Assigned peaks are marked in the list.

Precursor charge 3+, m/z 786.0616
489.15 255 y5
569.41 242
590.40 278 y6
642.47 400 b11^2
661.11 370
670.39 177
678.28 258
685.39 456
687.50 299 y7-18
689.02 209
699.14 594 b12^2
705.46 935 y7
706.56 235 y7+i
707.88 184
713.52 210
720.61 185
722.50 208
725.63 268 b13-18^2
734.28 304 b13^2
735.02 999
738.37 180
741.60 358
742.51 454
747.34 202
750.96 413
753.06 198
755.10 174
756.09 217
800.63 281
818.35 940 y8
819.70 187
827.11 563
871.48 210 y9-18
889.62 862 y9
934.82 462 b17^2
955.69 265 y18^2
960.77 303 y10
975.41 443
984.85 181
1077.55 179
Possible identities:
- FADLVDQHVEELAALDTVDAGK [90%]
Modifications: none
Calculated mass: 2355.1594 Da
Precursor error: +1.5 ppm
Share of listed intensity explained: 47%
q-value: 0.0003
Neutral mass: 2355.163 Da

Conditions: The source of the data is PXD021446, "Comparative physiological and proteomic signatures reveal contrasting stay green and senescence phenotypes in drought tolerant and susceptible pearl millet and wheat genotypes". Species in the dataset: Triticum aestivum and [Pennisetum] glaucum subsp. monodii. The sample: extract: total protein, SDS-PAGE pre-fractionated, in-gel tryptic digest. Cleavage enzyme: trypsin. Acquired on LTQ Orbitrap Elite with CID. Fragment tolerance: 0.5 m/z.